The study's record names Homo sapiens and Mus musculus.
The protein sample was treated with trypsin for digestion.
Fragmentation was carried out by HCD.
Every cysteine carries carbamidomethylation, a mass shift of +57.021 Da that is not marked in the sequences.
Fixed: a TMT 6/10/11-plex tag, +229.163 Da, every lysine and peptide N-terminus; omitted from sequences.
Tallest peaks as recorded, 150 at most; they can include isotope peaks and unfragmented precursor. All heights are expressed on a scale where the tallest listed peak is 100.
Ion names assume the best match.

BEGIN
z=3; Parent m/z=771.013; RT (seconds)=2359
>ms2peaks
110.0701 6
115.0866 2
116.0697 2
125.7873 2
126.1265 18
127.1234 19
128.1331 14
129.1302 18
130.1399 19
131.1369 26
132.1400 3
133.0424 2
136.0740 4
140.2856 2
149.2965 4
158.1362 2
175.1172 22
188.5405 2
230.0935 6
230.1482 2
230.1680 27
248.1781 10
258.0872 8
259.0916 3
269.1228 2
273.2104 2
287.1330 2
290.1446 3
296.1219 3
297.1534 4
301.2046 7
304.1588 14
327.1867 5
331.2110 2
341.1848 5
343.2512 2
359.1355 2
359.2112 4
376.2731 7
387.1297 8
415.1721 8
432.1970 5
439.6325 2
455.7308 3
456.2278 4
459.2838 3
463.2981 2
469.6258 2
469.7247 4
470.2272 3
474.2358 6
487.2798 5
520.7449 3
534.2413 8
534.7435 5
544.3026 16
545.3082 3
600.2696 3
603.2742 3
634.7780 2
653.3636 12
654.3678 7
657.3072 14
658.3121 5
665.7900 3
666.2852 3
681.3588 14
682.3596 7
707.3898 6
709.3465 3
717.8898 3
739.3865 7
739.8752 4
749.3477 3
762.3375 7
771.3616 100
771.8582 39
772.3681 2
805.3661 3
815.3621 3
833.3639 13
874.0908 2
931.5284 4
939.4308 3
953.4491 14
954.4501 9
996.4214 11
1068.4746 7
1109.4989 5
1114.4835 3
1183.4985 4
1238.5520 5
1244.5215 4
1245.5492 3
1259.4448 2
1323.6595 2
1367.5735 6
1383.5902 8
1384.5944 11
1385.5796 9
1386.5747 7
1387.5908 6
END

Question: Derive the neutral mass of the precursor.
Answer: 2310.017 Da, i.e. (m/z − 1.00728) × 3.

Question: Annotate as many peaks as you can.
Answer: 175.1172 -> y1 | 432.1970 -> y3 | 657.3072 -> y5 | 953.4491 -> y8 | 1244.5215 -> y10 | 301.2046 -> b1 | 487.2798 -> b2 | 544.3026 -> b3 | 681.3588 -> b4 | 341.1848 -> b4++ | 469.7247 -> b6++ | 534.2413 -> b7++ | 415.1721 -> y3-NH3 | 273.2104 -> a1 | 459.2838 -> a2 | 653.3636 -> a4 | 297.1534 -> int. PAQ | 387.1297 -> int. PCE | 110.0701 -> imm. H | 133.0424 -> imm. C(cam) | 230.1680 -> whole tag | 126.1265 -> reporter | 127.1234 -> reporter | 128.1331 -> reporter | 129.1302 -> reporter | 130.1399 -> reporter | 131.1369 -> reporter | 132.1400 -> reporter isotope | 470.2272 -> b6++ isotope | 534.7435 -> b7++ isotope | 545.3082 -> b3 isotope | 654.3678 -> a4 isotope | 658.3121 -> y5 isotope | 682.3596 -> b4 isotope | 954.4501 -> y8 isotope

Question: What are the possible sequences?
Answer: AWGHPCEMCPAQPQPCR
Est. probability: 0.99

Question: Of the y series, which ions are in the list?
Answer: y1, y3, y5, y8 and y10.